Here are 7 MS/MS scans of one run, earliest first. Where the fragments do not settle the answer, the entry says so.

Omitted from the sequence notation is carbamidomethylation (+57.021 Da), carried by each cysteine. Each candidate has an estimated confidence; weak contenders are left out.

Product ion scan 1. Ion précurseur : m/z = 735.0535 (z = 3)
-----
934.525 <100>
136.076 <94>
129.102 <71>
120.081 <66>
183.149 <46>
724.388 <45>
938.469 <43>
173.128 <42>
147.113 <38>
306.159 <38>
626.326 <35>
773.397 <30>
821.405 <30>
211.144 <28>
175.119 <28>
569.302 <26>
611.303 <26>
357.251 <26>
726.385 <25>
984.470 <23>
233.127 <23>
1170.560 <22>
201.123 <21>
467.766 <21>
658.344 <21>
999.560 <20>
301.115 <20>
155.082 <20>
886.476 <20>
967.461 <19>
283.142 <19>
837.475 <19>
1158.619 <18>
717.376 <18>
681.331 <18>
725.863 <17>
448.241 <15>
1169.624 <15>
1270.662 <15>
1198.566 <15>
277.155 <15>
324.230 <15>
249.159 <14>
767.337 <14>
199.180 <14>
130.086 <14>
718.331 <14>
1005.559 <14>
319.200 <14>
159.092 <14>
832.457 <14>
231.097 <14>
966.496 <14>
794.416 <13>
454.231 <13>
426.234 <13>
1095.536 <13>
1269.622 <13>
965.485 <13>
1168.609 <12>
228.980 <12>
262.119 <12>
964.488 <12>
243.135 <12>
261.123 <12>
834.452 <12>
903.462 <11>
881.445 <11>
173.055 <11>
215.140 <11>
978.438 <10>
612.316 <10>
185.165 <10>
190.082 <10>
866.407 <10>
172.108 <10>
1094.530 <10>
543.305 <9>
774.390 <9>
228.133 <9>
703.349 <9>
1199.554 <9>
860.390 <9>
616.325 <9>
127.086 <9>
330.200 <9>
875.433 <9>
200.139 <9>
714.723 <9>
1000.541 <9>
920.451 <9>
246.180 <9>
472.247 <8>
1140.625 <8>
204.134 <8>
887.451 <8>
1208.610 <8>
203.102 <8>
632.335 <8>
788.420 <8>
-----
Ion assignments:
120.08,Imm-F
129.10,y1-H2O
130.09,y1-NH3
136.08,Imm-Y
147.11,y1
200.14,y2-H2O
201.12,y2-NH3
306.16,y5²⁺
319.20,y3
324.23,internal PIL
448.24,y4
467.77,y8²⁺
611.30,y5
681.33,b6
717.38,internal PILYET
724.39,y6
788.42,b15-NH3²⁺
794.42,b7
834.45,y15-H2O²⁺
837.48,y7
881.45,b8
920.45,b9-H2O
934.53,y8
938.47,b9
964.49,y18²⁺
1005.56,y9
1168.61,y10
1198.57,b11
1269.62,b12
Peptide candidates:
1. KFGQGYISGPYAPILYETAK: 99%
Calculated mass: 2202.1361 Da
Explained intensity: 42%
Order not fixed by the main ion series: K1-F2, G3-Y6, T18-A19

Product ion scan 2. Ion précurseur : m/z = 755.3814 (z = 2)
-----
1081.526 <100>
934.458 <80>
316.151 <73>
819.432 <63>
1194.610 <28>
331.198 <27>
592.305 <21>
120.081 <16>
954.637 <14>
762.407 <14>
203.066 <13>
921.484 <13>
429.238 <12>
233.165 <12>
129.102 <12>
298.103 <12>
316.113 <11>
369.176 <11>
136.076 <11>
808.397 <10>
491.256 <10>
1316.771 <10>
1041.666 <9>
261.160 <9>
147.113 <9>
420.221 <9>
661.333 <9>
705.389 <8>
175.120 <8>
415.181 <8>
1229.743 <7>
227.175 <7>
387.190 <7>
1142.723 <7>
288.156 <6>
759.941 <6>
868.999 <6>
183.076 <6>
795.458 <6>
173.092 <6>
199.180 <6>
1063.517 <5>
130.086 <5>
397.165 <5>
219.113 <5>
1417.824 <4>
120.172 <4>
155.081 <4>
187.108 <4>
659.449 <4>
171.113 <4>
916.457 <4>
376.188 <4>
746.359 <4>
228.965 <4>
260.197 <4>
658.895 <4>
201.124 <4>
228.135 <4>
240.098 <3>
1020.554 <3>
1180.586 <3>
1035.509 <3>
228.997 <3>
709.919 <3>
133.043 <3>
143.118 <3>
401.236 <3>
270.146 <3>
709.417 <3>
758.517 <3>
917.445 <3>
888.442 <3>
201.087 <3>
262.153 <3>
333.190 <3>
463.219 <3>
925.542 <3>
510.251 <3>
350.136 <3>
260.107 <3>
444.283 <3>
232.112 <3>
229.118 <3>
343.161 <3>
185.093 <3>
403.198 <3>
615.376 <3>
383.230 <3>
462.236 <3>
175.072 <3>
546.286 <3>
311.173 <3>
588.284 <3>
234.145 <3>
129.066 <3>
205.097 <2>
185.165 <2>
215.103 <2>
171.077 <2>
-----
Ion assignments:
120.08,Imm-F
129.10,y1-H2O
130.09,y1-NH3
133.04,Imm-C(cam)
143.12,a2
147.11,y1
171.11,b2
228.14,b3
234.15,y2
311.17,b4-H2O
331.20,y3
444.28,y4
588.28,b6
661.33,y6
808.40,y7
921.48,y8
1020.55,y9
1180.59,y10
Peptide candidates:
1. LGGTCVLFGCIPSK picked at isotope +1: 90%
Calculated mass: 1507.7527 Da
Explained intensity: 15%
Order not fixed by the main ion series: L1-G2, G9-C10

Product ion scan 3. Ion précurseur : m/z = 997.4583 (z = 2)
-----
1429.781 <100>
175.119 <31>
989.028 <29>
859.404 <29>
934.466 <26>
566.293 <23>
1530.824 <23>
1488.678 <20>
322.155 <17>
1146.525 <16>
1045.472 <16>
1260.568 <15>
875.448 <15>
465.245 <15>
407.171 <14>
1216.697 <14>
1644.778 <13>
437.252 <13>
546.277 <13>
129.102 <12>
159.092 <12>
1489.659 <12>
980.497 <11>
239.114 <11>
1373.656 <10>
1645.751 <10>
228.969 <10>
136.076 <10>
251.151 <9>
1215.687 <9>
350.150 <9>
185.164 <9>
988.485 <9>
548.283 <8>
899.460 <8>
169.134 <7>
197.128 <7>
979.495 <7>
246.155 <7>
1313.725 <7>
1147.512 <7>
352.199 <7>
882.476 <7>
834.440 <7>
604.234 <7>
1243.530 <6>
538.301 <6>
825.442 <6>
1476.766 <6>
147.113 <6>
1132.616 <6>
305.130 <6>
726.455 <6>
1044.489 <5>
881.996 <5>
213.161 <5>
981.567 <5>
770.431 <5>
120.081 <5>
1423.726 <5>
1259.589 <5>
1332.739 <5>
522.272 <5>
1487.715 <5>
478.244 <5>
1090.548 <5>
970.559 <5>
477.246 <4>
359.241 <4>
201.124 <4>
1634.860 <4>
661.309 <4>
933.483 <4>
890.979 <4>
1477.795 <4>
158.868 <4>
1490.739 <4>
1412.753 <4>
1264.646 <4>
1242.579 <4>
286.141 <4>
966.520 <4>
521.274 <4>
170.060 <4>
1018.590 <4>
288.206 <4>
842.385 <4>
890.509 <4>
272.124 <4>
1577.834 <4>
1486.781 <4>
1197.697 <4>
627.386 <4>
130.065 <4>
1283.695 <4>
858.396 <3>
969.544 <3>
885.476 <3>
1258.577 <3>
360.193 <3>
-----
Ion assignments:
136.08,Imm-Y
159.09,Imm-W
175.12,y1
246.16,y2
272.12,internal GVD
322.16,a2
350.15,b2
407.17,b3
546.28,y4
661.31,y5
842.39,y7-NH3
859.40,y7
1045.47,y9
1146.53,y10
1243.53,y11-NH3
1260.57,y11
1373.66,y12
1488.68,y13
1644.78,y15
Peptide candidates:
1. WYGVDLNTGQ[Deamidated]PTDNWAR: 95%
Calculated mass: 1992.8966 Da
Explained intensity: 27%
Order not fixed by the main ion series: W1-Y2, G9-Q10, P11-T12, N14-W15

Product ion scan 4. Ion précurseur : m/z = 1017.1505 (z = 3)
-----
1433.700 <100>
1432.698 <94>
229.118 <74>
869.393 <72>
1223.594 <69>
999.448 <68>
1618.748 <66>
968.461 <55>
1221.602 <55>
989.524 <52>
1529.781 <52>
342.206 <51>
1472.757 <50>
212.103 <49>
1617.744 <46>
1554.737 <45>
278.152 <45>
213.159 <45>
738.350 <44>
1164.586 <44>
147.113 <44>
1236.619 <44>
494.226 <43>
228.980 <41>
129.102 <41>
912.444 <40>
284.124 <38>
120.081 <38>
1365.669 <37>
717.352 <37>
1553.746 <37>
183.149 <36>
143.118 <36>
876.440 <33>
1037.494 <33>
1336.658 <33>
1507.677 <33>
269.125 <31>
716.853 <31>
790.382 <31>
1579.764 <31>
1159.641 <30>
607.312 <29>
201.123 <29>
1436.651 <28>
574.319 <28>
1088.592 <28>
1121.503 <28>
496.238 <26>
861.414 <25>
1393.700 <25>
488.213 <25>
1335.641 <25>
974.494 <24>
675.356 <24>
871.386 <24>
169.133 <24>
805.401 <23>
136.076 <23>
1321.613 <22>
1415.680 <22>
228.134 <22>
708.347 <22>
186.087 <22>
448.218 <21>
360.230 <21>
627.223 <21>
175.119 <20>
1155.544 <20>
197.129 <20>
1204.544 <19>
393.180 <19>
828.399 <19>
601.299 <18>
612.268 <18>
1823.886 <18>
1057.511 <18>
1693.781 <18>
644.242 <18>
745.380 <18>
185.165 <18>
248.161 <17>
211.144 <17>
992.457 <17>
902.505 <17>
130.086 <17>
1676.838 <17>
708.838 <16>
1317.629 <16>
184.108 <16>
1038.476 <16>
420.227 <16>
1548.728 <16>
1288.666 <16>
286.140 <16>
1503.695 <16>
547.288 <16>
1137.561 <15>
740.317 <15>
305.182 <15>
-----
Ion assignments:
129.10,y1-H2O
130.09,y1-NH3
147.11,y1
269.13,internal PNG
278.15,y2
284.12,internal ADP
286.14,b3
393.18,y3
494.23,y4
607.31,y5
627.22,b6-NH3
708.35,y13-NH3²⁺
716.85,y13²⁺
717.35,y13²⁺ isotope
738.35,y6
740.32,b7-NH3
869.39,y7
968.46,y8
1057.51,b10
1164.59,y10
1204.54,b11
1221.60,y11
1317.63,b12
1335.64,y12
1415.68,y13-NH3
1432.70,y13
1433.70,y13 isotope
1553.75,b15-CH4SO
1554.74,b15-CH4SO isotope
1617.74,b15
1618.75,y15
Peptide candidates:
1. GDLDNELAK[Methyl]SM[Oxidation]LNADPNGPVVMMITDMK: 85%
2. anything else: 15%
Calculated mass: 3048.4276 Da
Explained intensity: 38%
Order not fixed by the main ion series: G1-L3, D4-S10, A14-D15, P19-V20

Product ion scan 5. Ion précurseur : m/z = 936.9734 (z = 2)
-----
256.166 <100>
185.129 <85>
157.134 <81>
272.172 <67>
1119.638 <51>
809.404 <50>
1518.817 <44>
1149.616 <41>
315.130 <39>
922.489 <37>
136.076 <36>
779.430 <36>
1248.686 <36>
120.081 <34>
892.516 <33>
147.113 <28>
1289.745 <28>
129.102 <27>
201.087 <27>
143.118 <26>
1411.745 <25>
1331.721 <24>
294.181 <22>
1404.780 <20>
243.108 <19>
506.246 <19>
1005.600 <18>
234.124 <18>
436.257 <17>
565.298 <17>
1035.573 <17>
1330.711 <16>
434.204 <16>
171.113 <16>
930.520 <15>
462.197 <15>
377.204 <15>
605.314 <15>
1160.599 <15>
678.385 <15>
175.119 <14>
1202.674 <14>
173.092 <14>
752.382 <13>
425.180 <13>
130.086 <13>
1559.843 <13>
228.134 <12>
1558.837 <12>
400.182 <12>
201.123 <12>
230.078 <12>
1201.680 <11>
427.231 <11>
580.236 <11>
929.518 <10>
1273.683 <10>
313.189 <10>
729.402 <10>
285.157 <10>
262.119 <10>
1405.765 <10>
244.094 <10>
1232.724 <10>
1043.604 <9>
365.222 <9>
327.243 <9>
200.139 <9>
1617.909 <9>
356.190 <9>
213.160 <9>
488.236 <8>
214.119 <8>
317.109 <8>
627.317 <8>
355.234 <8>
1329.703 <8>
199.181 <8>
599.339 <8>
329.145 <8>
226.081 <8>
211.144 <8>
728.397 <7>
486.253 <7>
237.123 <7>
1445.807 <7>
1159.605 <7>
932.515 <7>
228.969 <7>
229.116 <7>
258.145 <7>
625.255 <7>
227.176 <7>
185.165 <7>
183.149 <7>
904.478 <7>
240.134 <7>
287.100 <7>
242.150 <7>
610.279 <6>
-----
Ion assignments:
120.08,Imm-F
129.10,y1-H2O
130.09,y1-NH3
136.08,Imm-Y
147.11,y1
173.09,a2
201.09,b2
258.15,y2-H2O
315.13,b3
377.20,y3
425.18,internal NFY
434.20,a4
462.20,b4
488.24,y4-H2O
506.25,y4
605.31,y5
752.38,y6
809.40,y7
904.48,y8-H2O
922.49,y8
1035.57,y9
1149.62,y10
1248.69,y11
1411.75,y12
Peptide candidates:
1. AENFYVNLLGFVETQ[Deamidated]K: 98%
Calculated mass: 1871.9305 Da
Explained intensity: 30%
Order not fixed by the main ion series: A1-E2, T14-Q15

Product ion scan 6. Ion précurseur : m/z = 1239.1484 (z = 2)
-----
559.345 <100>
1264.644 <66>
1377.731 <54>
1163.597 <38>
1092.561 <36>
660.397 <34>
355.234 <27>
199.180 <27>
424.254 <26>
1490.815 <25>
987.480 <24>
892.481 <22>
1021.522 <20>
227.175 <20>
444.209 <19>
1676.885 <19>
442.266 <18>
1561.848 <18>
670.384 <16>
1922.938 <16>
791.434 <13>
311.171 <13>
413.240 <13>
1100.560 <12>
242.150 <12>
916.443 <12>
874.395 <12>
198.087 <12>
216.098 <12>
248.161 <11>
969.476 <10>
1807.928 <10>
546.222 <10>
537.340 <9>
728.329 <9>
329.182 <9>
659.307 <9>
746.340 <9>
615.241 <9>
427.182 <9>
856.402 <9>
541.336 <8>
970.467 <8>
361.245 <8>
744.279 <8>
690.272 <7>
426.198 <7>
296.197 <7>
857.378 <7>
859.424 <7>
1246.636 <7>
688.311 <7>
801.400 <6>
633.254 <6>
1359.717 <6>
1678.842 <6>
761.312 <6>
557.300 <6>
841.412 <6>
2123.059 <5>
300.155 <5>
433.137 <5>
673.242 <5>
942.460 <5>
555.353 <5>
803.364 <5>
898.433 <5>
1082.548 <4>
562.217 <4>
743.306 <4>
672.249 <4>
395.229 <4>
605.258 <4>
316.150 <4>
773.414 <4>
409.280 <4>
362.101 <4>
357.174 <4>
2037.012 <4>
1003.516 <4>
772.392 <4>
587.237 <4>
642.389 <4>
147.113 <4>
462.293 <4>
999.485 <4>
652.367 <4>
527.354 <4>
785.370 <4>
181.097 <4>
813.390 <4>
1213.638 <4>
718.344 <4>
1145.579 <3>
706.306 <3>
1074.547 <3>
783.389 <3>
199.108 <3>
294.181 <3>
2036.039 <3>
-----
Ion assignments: none made
Peptide candidates: unidentified

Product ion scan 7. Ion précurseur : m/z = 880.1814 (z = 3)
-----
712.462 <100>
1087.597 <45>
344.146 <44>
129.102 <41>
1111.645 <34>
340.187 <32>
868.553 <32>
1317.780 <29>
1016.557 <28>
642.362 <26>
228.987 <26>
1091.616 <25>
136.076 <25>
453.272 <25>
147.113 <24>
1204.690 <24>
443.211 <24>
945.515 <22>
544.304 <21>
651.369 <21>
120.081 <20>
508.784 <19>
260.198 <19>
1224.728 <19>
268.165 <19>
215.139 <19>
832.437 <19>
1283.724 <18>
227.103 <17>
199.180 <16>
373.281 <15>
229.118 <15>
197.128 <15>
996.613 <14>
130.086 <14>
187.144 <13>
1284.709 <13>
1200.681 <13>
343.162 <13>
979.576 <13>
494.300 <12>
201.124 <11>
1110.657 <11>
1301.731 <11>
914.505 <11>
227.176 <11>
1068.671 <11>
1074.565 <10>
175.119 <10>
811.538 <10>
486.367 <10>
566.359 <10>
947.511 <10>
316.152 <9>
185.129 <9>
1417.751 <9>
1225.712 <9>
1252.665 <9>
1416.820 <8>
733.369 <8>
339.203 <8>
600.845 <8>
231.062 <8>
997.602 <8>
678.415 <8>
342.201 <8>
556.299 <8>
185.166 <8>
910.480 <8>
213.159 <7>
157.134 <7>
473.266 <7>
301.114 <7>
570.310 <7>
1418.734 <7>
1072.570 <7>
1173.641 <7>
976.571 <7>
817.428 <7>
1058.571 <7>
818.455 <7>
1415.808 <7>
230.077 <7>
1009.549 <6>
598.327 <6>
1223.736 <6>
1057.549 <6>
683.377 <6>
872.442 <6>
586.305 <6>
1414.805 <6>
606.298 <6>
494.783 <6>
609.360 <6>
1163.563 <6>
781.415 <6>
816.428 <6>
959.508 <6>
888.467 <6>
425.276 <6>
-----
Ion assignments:
129.10,y1-H2O
130.09,y1-NH3
136.08,Imm-Y
147.11,y1
157.13,internal LA-CO
185.13,internal LA
185.17,internal VL-CO
187.14,y3²⁺
197.13,internal PV
199.18,internal LL-CO
201.12,internal LN[Deamidated]-CO
213.16,internal VL
215.14,internal LT
227.10,internal PE
227.18,internal LL
229.12,internal LN[Deamidated]
260.20,y2
301.11,internal N[Deamidated]QG
340.19,internal PEI
342.20,internal LLN[Deamidated]
373.28,y3
453.27,internal PEII
473.27,b8²⁺
486.37,y4
508.78,b9²⁺
544.30,b10²⁺
566.36,internal PEIII
570.31,b5
600.85,b11²⁺
642.36,b12-H2O²⁺
651.37,b12²⁺
712.46,y6
733.37,b6
811.54,y7
832.44,b7
868.55,y8
914.51,b17²⁺
945.52,b8
979.58,y9-NH3
996.61,y9
1016.56,b9
1087.60,b10
1111.65,y10
1200.68,b11
1224.73,y11
1283.72,b12-H2O
1284.71,b12-NH3
1301.73,b12
1414.81,b13
1415.81,b13 isotope
1416.82,b13 2nd isotope
Peptide candidates:
1. KPVMNYVLAALTLLN[Deamidated]QGVPEIIIK: 90%
Calculated mass: 2637.5179 Da
Explained intensity: 64%
Order not fixed by the main ion series: K1-N5, P19-E20

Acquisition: Protease for the digest: trypsin. Peptides were fragmented with HCD and the spectra were recorded on Orbitrap Exploris 480.